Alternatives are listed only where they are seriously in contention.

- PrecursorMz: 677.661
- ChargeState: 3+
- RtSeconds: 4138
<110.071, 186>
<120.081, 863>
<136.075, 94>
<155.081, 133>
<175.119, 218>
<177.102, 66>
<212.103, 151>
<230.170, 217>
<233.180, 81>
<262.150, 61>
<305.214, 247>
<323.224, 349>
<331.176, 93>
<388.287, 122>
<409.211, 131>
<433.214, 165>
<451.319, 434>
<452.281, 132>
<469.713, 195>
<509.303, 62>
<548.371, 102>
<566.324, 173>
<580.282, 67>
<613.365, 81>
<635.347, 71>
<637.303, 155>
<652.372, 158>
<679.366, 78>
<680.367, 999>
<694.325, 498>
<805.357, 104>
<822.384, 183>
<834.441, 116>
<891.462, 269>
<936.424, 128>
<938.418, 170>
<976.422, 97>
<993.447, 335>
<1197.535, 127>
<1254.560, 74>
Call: [TMTpro]-FGGNPGGFGNQGGFGNSR
ID confidence: near certain
Molecular formula: C82[13C]7H128N26[15N]2O27; Theoretical neutral mass: 2029.9679 Da; Protein's organism: Homo sapiens; Measured neutral mass: 2029.961 Da
Explained peaks: 680.37 b4, 120.08 Imm-F, 694.33 y7, 993.45 y10, 891.46 b7, 305.21 cleaved tag, 175.12 y1, 822.38 y8, 566.32 b3, 433.21 y4, 652.37 a4, 637.30 y6, 212.10 internal-NP, 155.08 internal-PG, 452.28 b1, 936.42 y9, 1197.54 y12, 834.44 b6, 805.36 y8-NH3, 976.42 y10-NH3, 1254.56 y13, 580.28 y5, 509.30 b2, 262.15 y2

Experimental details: Sample organism: Homo sapiens. Proteins were digested with trypsin. How were the spectra acquired? On Orbitrap Exploris 480, using HCD.